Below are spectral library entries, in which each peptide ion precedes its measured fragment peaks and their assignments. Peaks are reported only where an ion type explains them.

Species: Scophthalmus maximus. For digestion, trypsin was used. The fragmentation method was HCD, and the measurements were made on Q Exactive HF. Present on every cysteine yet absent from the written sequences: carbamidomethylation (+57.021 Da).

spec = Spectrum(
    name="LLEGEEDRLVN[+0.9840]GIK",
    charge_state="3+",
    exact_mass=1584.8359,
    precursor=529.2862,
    ms2=[
    (680.341,100,"y_12^2+"),
    (199.180,62,"a_2"),
    (736.885,34,"y_13^2+"),
    (615.819,29,"y_11^2+"),
    (147.113,24,"y_1"),
    (317.219,20,"y_3"),
    (227.176,19,"b_2"),
    (129.102,17,"y_1-18"),
    (432.247,14,"y_4"),
    (130.086,13,"y_1-17"),
    (215.139,5,"internal-LE-28"),
    (522.789,3,"y_9^2+"),
    (260.198,3,"y_2"),
    (243.134,3,"internal-LE"),
    (606.814,3,"y_11-18^2+"),
    (1230.627,2,"y_11")
]
)
Est. probability: 99%

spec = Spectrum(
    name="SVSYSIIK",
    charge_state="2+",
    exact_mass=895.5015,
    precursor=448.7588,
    ms2=[
    (159.113,100,"a_2"),
    (710.408,67,"y_6"),
    (187.108,18,"b_2"),
    (260.197,8,"y_2"),
    (147.113,7,"y_1"),
    (338.135,6,"internal-SYS"),
    (320.124,6,"internal-SYS-18"),
    (173.129,6,"internal-SI-28"),
    (451.218,6,"internal-SYSI"),
    (460.314,5,"y_4"),
    (623.379,5,"y_5"),
    (129.102,4,"y_1-18"),
    (201.123,4,"internal-SI"),
    (251.102,3,"internal-SY"),
    (130.086,3,"y_1-17"),
    (223.107,3,"internal-SY-28"),
    (136.075,2,"Imm-Y"),
    (373.281,2,"y_3"),
    (439.755,2,"precursor-18^2+"),
    (692.399,2,"y_6-18"),
    (809.471,1,"y_7"),
    (242.185,1,"y_2-18")
]
)
Est. probability: 99%

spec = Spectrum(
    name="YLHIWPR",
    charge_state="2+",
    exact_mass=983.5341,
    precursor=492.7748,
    ms2=[
    (354.701,100,"y_5^2+"),
    (571.335,63,"y_4"),
    (708.394,56,"y_5"),
    (110.071,48,"Imm-H"),
    (458.252,43,"y_3"),
    (136.076,42,"Imm-Y"),
    (175.119,34,"y_1"),
    (414.214,29,"b_3"),
    (249.160,29,"a_2"),
    (251.150,21,"internal-LH"),
    (411.243,16,"y_6^2+"),
    (223.155,15,"internal-LH-28"),
    (272.172,13,"y_2"),
    (255.146,7,"y_2-17"),
    (396.205,6,"b_3-18"),
    (158.093,5,"y_1-17"),
    (277.154,3,"b_2"),
    (112.087,3,"Imm-R-17"),
    (437.232,3,"internal-HIW"),
    (159.093,3,"Imm-W"),
    (441.224,3,"y_3-17"),
    (484.260,2,"precursor-17^2+"),
    (691.370,2,"y_5-17")
]
)
Est. probability: 99%

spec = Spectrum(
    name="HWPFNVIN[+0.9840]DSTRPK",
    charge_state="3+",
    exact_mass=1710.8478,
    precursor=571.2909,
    ms2=[
    (818.401,100,"y_7"),
    (682.308,59,"b_5"),
    (781.378,53,"b_6"),
    (120.081,45,"Imm-F"),
    (931.486,35,"y_8"),
    (324.145,31,"b_2"),
    (703.372,21,"y_6"),
    (110.071,18,"Imm-H"),
    (588.347,17,"y_5"),
    (296.152,16,"a_2"),
    (129.103,13,"y_1-18"),
    (568.268,11,"b_4"),
    (147.113,11,"y_1"),
    (694.865,10,"y_12^2+"),
    (409.706,10,"y_7^2+"),
    (341.659,10,"b_5^2+"),
    (800.392,9,"y_7-18"),
    (753.379,9,"a_6"),
    (801.378,9,"y_7-17"),
    (458.238,8,"internal-PFNV"),
    (159.092,8,"Imm-W"),
    (466.247,7,"y_8^2+"),
    (130.087,6,"y_1-17"),
    (352.192,6,"y_6^2+"),
    (501.312,6,"y_4"),
    (359.172,6,"internal-PFN"),
    (244.165,5,"y_2"),
    (686.354,4,"y_6-17")
]
)
Est. probability: 99%

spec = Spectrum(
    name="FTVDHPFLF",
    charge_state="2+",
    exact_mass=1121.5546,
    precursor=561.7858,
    ms2=[
    (120.081,100,"Imm-F"),
    (221.128,31,"a_2"),
    (166.086,31,"y_1"),
    (249.123,15,"b_2"),
    (874.445,13,"y_7"),
    (844.401,13,"b_7"),
    (975.495,11,"y_8"),
    (600.280,11,"b_5"),
    (523.291,10,"y_4"),
    (352.162,10,"internal-VDH"),
    (957.484,10,"b_8"),
    (110.071,9,"Imm-H"),
    (245.128,9,"internal-PF"),
    (279.171,7,"y_2"),
    (697.324,7,"b_6"),
    (572.282,5,"a_5"),
    (358.212,5,"internal-PFL"),
    (453.207,5,"internal-TVDH"),
    (231.113,5,"b_2-18"),
    (775.383,4,"y_6"),
    (816.409,4,"a_7"),
    (217.134,3,"internal-PF-28"),
    (253.093,3,"internal-DH"),
    (422.701,3,"b_7^2+"),
    (660.355,2,"y_5"),
    (201.123,2,"internal-TV"),
    (261.159,2,"y_2-18"),
    (330.180,2,"b_3-18"),
    (826.385,2,"b_7-18"),
    (235.120,2,"internal-HP"),
    (582.265,2,"b_5-18"),
    (382.186,2,"internal-HPF"),
    (669.332,2,"a_6"),
    (497.213,2,"internal-DHPF")
]
)
Est. probability: 99%